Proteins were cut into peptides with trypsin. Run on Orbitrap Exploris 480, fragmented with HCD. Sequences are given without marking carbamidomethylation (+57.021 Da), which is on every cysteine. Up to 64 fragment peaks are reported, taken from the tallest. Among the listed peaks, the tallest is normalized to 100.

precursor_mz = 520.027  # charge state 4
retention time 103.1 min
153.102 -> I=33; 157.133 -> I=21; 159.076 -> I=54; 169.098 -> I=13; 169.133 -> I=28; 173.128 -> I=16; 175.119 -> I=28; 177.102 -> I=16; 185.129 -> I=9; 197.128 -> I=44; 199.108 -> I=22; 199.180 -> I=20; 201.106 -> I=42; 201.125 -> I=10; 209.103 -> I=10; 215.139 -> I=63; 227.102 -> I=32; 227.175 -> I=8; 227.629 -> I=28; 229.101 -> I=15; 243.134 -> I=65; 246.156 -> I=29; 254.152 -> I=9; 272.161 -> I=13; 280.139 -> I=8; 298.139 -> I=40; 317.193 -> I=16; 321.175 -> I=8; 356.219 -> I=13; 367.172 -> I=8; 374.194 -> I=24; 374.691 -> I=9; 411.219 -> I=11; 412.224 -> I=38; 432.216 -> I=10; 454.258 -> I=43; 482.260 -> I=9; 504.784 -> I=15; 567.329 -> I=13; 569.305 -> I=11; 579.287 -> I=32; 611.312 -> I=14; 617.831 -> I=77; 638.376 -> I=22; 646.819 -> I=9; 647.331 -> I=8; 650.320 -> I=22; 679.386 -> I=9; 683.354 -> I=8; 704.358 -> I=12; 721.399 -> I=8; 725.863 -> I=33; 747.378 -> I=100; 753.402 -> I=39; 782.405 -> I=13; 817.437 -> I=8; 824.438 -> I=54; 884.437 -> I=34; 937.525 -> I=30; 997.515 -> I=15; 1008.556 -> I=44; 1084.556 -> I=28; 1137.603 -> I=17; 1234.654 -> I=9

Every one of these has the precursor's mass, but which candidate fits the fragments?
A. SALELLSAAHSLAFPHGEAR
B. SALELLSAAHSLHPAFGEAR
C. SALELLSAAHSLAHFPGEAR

B, sequence SALELLSAAHSLHPAFGEAR. The b and y ion matches total 12 for A, 15 for B and 12 for C.

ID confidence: firm
Fragment ions: b2 159.08 | y1 175.12 | y2 246.16 | b3-H2O 254.15 | b3 272.16 | AAH internal 280.14 | LEL internal 356.22 | SAAH internal 367.17 | y7(2+) 374.19 | y4 432.22 | y5 579.29 | y11(2+) 611.31 | y6 650.32 | y14(2+) 725.86 | y7 747.38 | y15(2+) 782.41 | y8 884.44 | y9 997.52 | y10 1084.56